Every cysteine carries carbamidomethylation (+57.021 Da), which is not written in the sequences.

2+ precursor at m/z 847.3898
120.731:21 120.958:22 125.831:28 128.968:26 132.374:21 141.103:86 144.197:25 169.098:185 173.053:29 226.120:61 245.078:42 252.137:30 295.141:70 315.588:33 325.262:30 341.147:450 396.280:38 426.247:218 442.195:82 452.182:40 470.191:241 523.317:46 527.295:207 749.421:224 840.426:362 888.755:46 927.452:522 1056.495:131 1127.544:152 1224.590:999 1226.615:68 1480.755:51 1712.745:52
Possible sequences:
* PAGDEPAESPSETPGPR (prob. 99%)
Molecular formula: C70H108N20O29; Theoretical neutral mass: 1692.7591 Da; Error: +3.5 ppm; Source protein: Opioid growth factor receptor (OGFR, Q9NZT2); Residues whose order the peaks leave open: P1-A2, P10-E12, P14-R17
Matched peaks:
141.103 a2
169.098 b2
226.120 b3
245.078 int. DE
252.137 int. PGP
341.147 b4
426.247 y4
442.195 a5
452.182 b5-H2O
470.191 b5
527.295 y5
840.426 y8
927.452 y9
1056.495 y10
1127.544 y11
1224.590 y12

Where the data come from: Species: Homo sapiens. Which fragmentation method? HCD.